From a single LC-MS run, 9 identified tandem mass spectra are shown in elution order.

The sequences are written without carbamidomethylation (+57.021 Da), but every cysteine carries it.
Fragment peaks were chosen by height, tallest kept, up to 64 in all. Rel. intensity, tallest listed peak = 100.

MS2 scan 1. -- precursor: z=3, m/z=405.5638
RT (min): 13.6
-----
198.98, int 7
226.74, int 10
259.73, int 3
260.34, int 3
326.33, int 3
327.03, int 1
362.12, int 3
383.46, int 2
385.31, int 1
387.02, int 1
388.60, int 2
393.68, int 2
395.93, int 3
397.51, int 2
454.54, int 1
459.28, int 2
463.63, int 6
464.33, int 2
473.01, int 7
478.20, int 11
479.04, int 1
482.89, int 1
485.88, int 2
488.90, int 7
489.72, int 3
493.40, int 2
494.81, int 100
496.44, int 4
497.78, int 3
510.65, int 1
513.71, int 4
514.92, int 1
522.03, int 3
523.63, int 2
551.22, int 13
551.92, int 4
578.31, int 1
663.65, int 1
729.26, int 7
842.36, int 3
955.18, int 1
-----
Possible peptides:
#1 ILADANGKGDIK, 90%
Molecular formula: C52H91N15O18; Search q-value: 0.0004; Taxon: Trichococcus patagoniensis
Assignments:
| m/z | ion |
|---|---|
| 259.73 | y2 +IK |
| 494.81 | y10++ |
| 551.22 | y11++ +L |
| 226.74 | b2 +IL |
| 955.18 | b10 |
| 478.20 | b10++ |
| 198.98 | a2 |

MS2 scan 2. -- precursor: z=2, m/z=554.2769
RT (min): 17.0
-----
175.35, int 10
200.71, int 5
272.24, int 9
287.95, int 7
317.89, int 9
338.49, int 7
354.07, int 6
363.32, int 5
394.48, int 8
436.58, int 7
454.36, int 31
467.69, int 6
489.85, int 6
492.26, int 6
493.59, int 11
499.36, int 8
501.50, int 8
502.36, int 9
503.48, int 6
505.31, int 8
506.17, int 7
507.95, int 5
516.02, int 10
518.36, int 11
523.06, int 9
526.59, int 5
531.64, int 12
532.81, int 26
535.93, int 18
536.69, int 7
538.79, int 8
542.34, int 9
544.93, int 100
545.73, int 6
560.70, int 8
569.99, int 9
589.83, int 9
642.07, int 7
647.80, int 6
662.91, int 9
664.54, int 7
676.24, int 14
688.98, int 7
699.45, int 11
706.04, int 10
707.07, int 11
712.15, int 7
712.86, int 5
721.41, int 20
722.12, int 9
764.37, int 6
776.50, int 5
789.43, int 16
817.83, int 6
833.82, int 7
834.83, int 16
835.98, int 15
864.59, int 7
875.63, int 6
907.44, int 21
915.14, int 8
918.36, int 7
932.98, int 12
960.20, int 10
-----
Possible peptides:
#1 AEAEGYNVVR, 95%
Molecular formula: C47H74N14O17; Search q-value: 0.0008; Taxon: Trichococcus patagoniensis
Assignments:
| m/z | ion |
|---|---|
| 907.44 | y8 |
| 454.36 | y8++ |
| 272.24 | b3 +AEA |
| 544.93 | precursor-H2O++ |

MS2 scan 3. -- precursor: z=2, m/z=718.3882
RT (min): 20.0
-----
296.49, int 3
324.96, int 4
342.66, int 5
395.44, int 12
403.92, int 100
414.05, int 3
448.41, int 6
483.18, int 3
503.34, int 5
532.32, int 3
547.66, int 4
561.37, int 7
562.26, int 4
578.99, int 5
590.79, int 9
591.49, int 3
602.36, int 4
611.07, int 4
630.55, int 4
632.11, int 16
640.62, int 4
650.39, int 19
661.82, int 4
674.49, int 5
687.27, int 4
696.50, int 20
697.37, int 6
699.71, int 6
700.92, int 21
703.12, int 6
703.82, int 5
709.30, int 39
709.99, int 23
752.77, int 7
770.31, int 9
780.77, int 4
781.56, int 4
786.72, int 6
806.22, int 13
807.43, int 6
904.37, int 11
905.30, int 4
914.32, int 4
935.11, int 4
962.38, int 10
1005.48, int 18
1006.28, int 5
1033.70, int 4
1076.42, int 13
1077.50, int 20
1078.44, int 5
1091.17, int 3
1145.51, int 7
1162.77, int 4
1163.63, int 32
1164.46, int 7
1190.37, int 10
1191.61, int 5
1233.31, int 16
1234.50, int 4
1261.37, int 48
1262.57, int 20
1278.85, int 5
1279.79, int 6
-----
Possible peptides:
#1 GVVSATDRAGYLAR, 99%
Molecular formula: C61H102N20O20; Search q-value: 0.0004; Taxon: Trichococcus patagoniensis
Assignments:
| m/z | ion |
|---|---|
| 578.99 | y5 |
| 650.39 | y6 +A |
| 806.22 | y7 +R |
| 403.92 | y7++ |
| 590.79 | y11++ |
| 414.05 | b5 |
| 914.32 | b10 |
| 1077.50 | b11 +Y |
| 1190.37 | b12 +L |
| 1261.37 | b13 +A |
| 632.11 | y6-H2O |
| 904.37 | y8-NH3 |
| 1076.42 | y10-NH3 |
| 324.96 | b4-H2O |
| 709.30 | precursor-H2O++ |
| 709.99 | precursor-NH3++ |
| 905.30 | y8-NH3 isotope |
| 1078.44 | b11 isotope |
| 1262.57 | b13 isotope |

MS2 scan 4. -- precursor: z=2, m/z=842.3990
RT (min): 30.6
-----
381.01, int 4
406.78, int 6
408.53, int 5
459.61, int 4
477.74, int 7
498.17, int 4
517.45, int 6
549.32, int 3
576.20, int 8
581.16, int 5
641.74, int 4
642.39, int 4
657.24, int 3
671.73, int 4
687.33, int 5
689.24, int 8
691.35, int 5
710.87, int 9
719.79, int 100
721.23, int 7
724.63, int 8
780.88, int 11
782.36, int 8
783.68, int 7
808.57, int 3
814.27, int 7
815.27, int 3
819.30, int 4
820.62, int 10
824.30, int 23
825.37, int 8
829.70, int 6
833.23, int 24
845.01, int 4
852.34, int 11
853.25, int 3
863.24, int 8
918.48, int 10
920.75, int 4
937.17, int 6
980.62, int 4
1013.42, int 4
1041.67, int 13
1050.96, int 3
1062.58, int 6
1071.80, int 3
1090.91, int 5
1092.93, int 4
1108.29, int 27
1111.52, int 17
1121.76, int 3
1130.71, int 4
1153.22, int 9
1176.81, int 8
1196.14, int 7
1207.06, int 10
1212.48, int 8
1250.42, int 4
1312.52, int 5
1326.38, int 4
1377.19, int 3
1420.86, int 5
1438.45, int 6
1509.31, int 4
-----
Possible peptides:
#1 MNPETMQYLSTVNR, 99%
Molecular formula: C70H114N20O24S2; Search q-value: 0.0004; Taxon: Trichococcus patagoniensis
Assignments:
| m/z | ion |
|---|---|
| 576.20 | y5 |
| 689.24 | y6 +L |
| 852.34 | y7 +Y |
| 1111.52 | y9 +MQ |
| 1212.48 | y10 +T |
| 719.79 | y12++ +PE |
| 1108.29 | b9 |
| 710.87 | y12-H2O++ |
| 814.27 | b7-H2O |
| 833.23 | precursor-H2O++ |
| 853.25 | y7 isotope |

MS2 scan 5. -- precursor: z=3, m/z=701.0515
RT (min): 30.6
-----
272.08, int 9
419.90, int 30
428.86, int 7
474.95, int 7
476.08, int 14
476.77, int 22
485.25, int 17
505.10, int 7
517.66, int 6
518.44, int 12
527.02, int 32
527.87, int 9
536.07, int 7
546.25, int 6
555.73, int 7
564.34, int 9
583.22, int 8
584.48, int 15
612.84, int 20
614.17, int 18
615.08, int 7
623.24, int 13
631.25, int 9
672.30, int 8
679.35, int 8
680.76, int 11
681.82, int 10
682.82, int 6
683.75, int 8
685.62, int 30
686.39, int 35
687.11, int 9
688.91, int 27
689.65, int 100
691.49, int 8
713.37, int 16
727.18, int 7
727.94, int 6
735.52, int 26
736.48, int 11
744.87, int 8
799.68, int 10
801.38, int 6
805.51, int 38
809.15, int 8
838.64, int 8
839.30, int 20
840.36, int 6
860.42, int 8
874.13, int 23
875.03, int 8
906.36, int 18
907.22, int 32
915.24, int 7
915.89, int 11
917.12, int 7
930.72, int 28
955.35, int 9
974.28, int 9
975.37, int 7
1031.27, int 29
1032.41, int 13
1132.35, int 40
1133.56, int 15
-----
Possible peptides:
#1 QLLHGVAHITGGGFVENVPR, 99%
Molecular formula: C94H149N29O26; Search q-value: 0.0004; Taxon: Trichococcus patagoniensis
Assignments:
| m/z | ion |
|---|---|
| 272.08 | y2 +PR |
| 614.17 | y5 +ENV |
| 713.37 | y6 +V |
| 860.42 | y7 +F |
| 974.28 | y9 +GG |
| 1031.27 | y10 +G |
| 1132.35 | y11 +T |
| 623.24 | y12++ +I |
| 727.18 | y14++ +AH |
| 518.44 | y15+++ +V |
| 805.51 | y16++ +G |
| 874.13 | y17++ +H |
| 930.72 | y18++ +L |
| 428.86 | b8++ |
| 564.34 | b11++ +ITG |
| 809.15 | b16++ |
| 915.89 | b18++ +NV |
| 631.25 | b6-NH3 |
| 839.30 | b8-NH3 |
| 735.52 | b15-H2O++ |
| 906.36 | b18-H2O++ |
| 615.08 | y5 isotope |
| 840.36 | b8-NH3 isotope |
| 975.37 | y9 isotope |
| 1032.41 | y10 isotope |

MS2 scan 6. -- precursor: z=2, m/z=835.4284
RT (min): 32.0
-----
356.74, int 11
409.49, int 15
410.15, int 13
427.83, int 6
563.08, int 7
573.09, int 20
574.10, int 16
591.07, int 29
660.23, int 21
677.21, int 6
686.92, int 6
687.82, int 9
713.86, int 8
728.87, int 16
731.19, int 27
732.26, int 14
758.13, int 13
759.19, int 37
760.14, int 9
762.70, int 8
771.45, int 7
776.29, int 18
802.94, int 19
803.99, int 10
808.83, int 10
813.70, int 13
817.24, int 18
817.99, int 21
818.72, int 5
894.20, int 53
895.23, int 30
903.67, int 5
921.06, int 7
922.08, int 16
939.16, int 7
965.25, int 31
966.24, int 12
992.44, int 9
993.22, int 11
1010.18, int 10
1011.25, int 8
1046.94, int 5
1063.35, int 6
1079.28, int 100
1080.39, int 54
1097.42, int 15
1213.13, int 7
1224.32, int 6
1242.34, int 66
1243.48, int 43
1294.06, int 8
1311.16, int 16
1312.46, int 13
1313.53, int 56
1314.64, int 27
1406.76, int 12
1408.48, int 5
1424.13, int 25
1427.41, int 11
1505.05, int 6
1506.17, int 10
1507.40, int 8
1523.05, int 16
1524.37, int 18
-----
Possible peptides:
#1 ENIAYNAYASDVIVK, 99%
Molecular formula: C75H116N18O25; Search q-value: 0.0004; Taxon: Trichococcus patagoniensis
Assignments:
| m/z | ion |
|---|---|
| 660.23 | y6 |
| 731.19 | y7 +A |
| 894.20 | y8 +Y |
| 965.25 | y9 +A |
| 1079.28 | y10 +N |
| 1242.34 | y11 +Y |
| 1313.53 | y12 +A |
| 713.86 | y13++ +I |
| 356.74 | b3 +ENI |
| 427.83 | b4 +A |
| 591.07 | b5 +Y |
| 776.29 | b7 +NA |
| 939.16 | b8 +Y |
| 1010.18 | b9 +A |
| 1097.42 | b10 +S |
| 1311.16 | b12 +DV |
| 1224.32 | y11-H2O |
| 1408.48 | y13-H2O |
| 410.15 | b4-H2O |
| 686.92 | b6-H2O |
| 758.13 | b7-H2O |
| 921.06 | b8-H2O |
| 922.08 | b8-NH3 |
| 993.22 | b9-NH3 |
| 563.08 | a5 |
| 677.21 | a6 |
| 573.09 | y5 or b5-H2O |
| 732.26 | y7 isotope |
| 895.23 | y8 isotope |
| 966.24 | y9 isotope |
| 1011.25 | b9 isotope |
| 1080.39 | y10 isotope |
| 1243.48 | y11 isotope |
| 1314.64 | y12 isotope |

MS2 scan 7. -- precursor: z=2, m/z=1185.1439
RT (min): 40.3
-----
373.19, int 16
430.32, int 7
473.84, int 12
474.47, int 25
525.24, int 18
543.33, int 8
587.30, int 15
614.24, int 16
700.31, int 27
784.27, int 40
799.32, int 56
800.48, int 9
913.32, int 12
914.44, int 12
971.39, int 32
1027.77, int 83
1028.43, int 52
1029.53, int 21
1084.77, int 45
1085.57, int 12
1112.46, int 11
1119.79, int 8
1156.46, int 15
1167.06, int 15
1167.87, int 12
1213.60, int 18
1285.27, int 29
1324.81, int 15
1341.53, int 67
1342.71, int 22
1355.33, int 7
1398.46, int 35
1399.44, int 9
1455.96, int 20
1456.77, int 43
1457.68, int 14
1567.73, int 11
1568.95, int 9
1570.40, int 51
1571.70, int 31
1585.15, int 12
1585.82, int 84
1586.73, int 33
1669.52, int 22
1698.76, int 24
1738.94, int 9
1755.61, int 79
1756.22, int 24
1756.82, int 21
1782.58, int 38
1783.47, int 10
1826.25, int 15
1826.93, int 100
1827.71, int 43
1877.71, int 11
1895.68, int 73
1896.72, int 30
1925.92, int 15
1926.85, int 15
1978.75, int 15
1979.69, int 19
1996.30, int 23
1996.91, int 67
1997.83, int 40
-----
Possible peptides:
#1 LSDKVAGIEDQELGDVLLTPTR, 99%
Molecular formula: C102H173N27O37; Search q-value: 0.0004; Taxon: Trichococcus patagoniensis
Assignments:
| m/z | ion |
|---|---|
| 373.19 | y3 +PTR |
| 473.84 | y4 +T |
| 587.30 | y5 +L |
| 700.31 | y6 +L |
| 799.32 | y7 +V |
| 971.39 | y9 +GD |
| 1213.60 | y11 +EL |
| 1341.53 | y12 +Q |
| 1456.77 | y13 +D |
| 1585.82 | y14 +E |
| 1698.76 | y15 +I |
| 1755.61 | y16 +G |
| 1826.93 | y17 +A |
| 1925.92 | y18 +V |
| 1027.77 | y19++ +K |
| 543.33 | b5 |
| 614.24 | b6 +A |
| 784.27 | b8 +GI |
| 913.32 | b9 +E |
| 1028.43 | b10 +D |
| 1156.46 | b11 +Q |
| 1285.27 | b12 +E |
| 1398.46 | b13 +L |
| 1570.40 | b15 +GD |
| 1669.52 | b16 +V |
| 1782.58 | b17 +L |
| 1895.68 | b18 +L |
| 1996.91 | b19 +T |
| 1567.73 | y14-H2O |
| 525.24 | b5-H2O |
| 1877.71 | b18-H2O |
| 1978.75 | b19-H2O |
| 1084.77 | y10 or y20++ |
| 800.48 | y7 isotope |
| 1029.53 | b10 isotope |
| 1342.71 | y12 isotope |
| 1399.44 | b13 isotope |
| 1457.68 | y13 isotope |
| 1586.73 | y14 isotope |
| 1783.47 | b17 isotope |
| 1896.72 | b18 isotope |
| 1926.85 | y18 isotope |
| 1979.69 | b19-H2O isotope |
| 1997.83 | b19 isotope |

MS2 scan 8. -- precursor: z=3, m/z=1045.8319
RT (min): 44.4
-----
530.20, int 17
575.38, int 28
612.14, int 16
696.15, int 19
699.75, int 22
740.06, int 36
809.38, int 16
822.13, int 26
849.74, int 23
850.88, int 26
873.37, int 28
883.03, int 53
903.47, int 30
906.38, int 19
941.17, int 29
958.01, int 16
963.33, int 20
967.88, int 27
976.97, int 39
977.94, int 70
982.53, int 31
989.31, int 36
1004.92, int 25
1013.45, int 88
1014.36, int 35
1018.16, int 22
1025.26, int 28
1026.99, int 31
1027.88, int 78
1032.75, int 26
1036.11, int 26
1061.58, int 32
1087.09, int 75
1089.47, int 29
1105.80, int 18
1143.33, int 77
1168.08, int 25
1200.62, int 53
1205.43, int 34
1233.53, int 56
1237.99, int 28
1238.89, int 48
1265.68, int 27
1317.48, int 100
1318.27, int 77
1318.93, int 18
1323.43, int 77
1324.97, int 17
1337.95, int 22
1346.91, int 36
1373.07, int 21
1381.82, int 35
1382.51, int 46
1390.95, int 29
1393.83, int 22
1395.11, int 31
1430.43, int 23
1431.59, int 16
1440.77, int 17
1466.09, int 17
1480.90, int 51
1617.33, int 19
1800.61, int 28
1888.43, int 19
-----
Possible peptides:
#1 ATAFVYSGQGAQYFGM(+15.99)GQELYNEYAVVR, 90%
Molecular formula: C142H203N35O44S; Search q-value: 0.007; Taxon: Trichococcus patagoniensis
Assignments:
| m/z | ion |
|---|---|
| 1013.45 | y8 |
| 1440.77 | y12 |
| 977.94 | y16++ |
| 1105.80 | y19++ +GAQ |
| 1323.43 | y23++ |
| 982.53 | b10 |
| 941.17 | b18++ |
| 1143.33 | b21++ +ELY |
| 1200.62 | b22++ +N |
| 1346.91 | b24++ +EY |
| 1382.51 | b25++ +A |
| 1480.90 | b27++ +VV |
| 1373.07 | y24++ or b25-H2O++ |
| 1014.36 | y8 isotope |

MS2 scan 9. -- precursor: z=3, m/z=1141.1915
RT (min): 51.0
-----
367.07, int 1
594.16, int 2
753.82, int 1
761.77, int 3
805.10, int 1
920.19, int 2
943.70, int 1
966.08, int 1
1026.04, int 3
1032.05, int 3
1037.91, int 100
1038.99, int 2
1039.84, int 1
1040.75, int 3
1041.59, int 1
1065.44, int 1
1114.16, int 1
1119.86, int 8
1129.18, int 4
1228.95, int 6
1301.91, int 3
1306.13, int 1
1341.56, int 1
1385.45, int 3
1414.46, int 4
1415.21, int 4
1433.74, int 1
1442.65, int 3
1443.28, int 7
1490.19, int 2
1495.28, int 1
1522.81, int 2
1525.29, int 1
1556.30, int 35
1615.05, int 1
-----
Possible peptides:
#1 YM(+15.99)PEGPQFYPDDQVTDHPEYFVVSEFIR, 90%
Molecular formula: C158H217N35O49S; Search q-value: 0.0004; Taxon: Trichococcus patagoniensis
Assignments:
| m/z | ion |
|---|---|
| 1385.45 | y11 |
| 761.77 | y12++ +H |
| 1040.75 | y17++ |
| 1228.95 | y20++ +YPD |
| 1301.91 | y21++ +F |
| 1414.46 | y23++ +PQ |
| 1443.28 | y24++ +G |
| 1556.30 | y26++ +PE |
| 1037.91 | y26+++ |
| 1129.18 | b9 |

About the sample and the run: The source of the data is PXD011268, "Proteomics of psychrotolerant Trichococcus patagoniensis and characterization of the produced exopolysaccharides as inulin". organism=Trichococcus patagoniensis. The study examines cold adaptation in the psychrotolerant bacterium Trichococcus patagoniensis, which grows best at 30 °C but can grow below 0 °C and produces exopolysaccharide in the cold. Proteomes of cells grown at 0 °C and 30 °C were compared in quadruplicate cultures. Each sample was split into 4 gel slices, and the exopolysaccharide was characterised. Conditions of this sample: strain: DSM 18806T; material: cells; treatment: growth at 30 °C; extract: French press lysate, in-gel tryptic digest; fraction: gel slice c. Digest: trypsin. The measurements used LTQ Orbitrap as the mass spectrometer and CID for fragmentation. Fragment tolerance: 0.5 m/z.